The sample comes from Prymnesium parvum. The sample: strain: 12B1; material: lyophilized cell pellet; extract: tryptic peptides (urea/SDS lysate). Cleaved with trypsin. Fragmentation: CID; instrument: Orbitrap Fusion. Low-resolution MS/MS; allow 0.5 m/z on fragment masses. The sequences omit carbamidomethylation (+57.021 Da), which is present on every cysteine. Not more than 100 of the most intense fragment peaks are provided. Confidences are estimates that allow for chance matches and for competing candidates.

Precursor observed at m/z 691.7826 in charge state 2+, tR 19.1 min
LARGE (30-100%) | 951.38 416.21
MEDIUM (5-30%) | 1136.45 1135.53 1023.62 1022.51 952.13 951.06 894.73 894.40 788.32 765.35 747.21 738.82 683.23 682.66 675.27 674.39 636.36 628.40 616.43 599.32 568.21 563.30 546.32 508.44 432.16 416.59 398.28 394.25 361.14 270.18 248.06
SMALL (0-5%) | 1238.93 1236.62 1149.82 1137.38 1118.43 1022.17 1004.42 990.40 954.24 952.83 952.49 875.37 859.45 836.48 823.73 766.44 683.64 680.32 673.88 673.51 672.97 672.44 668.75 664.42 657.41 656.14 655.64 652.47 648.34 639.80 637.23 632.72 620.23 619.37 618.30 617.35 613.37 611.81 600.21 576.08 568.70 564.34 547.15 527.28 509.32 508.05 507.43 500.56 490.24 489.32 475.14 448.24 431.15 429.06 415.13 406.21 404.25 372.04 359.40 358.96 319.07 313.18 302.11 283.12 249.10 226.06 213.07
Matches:
1. SCLAGEEQNCSK: secure, 99%
Formula: C52H87N17O23S2
Calculated mass: 1381.5602 Da
Precursor mass error: -6.9 ppm
Intensity explained: 31%
Protein: Enoyl reductase (ER) domain-containing protein (AB1Y20_017324, A0AB34JMV3)
Protein positions: 121-132
Organism: Prymnesium parvum
Observed mass: 1381.551 Da
Peak labels: 394.25 (y3) | 636.36 (y5) | 765.35 (y6) | 894.40 (y7) | 951.38 (y8) | 1022.51 (y9) | 1135.53 (y10) | 248.06 (b2) | 361.14 (b3) | 432.16 (b4) | 489.32 (b5) | 875.37 (b8) | 1236.62 (b11) | 1004.42 (y9-H2O) | 404.25 (a4) | 637.23 (y5 iso1) | 766.44 (y6 iso1) | 1023.62 (y9 iso1) | 1136.45 (y10 iso1)